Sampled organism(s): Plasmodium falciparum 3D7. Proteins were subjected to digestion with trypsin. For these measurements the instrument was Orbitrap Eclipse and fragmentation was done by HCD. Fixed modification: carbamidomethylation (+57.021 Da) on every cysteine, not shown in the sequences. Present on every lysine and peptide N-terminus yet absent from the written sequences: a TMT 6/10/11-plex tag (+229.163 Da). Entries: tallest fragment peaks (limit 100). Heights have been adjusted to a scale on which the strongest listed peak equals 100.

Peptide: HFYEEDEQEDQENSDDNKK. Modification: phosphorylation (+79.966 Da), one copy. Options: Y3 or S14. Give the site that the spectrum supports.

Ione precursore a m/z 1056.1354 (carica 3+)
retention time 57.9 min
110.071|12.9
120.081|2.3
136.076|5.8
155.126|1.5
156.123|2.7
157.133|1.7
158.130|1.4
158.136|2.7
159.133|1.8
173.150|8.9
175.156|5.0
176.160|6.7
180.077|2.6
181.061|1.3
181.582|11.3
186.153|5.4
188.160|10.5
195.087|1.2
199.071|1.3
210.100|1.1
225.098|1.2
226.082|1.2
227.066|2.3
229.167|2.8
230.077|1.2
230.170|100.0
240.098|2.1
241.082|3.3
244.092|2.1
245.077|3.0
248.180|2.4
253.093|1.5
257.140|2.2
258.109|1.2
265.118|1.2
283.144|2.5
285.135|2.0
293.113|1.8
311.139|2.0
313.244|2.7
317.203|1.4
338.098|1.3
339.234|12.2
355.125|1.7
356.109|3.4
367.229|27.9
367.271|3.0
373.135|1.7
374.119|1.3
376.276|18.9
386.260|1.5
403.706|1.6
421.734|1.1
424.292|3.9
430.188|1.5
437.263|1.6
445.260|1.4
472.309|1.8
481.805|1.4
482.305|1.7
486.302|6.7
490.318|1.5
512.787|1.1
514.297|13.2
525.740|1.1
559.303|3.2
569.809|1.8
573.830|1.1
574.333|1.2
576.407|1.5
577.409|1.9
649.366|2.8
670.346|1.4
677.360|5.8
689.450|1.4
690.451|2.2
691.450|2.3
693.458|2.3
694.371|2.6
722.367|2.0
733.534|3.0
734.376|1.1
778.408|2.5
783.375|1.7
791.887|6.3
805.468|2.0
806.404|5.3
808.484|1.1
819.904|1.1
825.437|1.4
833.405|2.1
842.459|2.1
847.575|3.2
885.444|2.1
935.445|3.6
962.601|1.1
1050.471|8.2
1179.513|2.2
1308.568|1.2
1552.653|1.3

Fits S14, not Y3: b3 at 677.360, b4 at 806.404 and b5 at 935.445. Site assignment: S14 (HFYEEDEQEDQENS(ph)DDNKK).

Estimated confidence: highly likely
Identified fragments:
m/z 110.071: imm H
m/z 120.081: imm F
m/z 136.076: imm Y
m/z 230.170: tag ion
m/z 339.234: a1
m/z 355.125: internal-DEQ-H2O
m/z 356.109: internal-EED-H2O
m/z 367.229: b1
m/z 367.271: y2²⁺
m/z 373.135: internal-DEQ
m/z 374.119: internal-EED
m/z 376.276: y1
m/z 403.706: b4²⁺
m/z 424.292: y3²⁺
m/z 481.805: y4²⁺
m/z 482.305: y4²⁺+i
m/z 486.302: a2
m/z 514.297: b2
m/z 525.740: b6²⁺
m/z 573.830: y6-H3PO4²⁺
m/z 574.333: y6-H3PO4²⁺+i
m/z 649.366: a3
m/z 677.360: b3
m/z 733.534: y2
m/z 778.408: a4
m/z 806.404: b4
m/z 847.575: y3
m/z 935.445: b5
m/z 962.601: y4
m/z 1050.471: b6
m/z 1179.513: b7